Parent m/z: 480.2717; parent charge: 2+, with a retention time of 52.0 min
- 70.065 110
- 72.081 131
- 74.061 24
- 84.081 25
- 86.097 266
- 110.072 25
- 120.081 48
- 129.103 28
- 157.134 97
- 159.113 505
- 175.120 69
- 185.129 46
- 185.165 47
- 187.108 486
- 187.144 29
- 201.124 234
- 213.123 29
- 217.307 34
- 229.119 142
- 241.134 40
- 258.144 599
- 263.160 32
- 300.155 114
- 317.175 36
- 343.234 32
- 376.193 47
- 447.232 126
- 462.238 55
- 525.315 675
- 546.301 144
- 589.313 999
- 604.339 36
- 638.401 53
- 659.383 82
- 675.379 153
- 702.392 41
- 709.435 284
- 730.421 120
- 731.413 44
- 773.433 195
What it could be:
#1 SVALPAVM(ox)R (confidence 95%)
Modifications: oxidation on M8 | Theoretical neutral mass: 958.5270 Da | Error: +1.9 ppm | Explained intensity: 73% | Protein: Talin-2 (TLN2, Q9Y4G6) | Organism: Homo sapiens | Neutral mass: 958.529 Da | Order not shown by the fragments: S1-V2, P5-M8
Fragment annotation:
589.313	y5
525.315	y5-CH4SO
258.144	b3
159.113	a2
187.108	b2
709.435	y7-CH4SO
86.097	imm. L/I
773.433	y7
72.081	imm. V
70.065	imm. P
157.134	internal AL-CO
175.120	y1
638.401	y6-CH4SO
185.129	internal AL
702.392	y6

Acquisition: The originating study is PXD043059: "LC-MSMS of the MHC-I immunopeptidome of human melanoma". The sample is from Homo sapiens. The samples were not digested with a protease. The data come from orbitrap.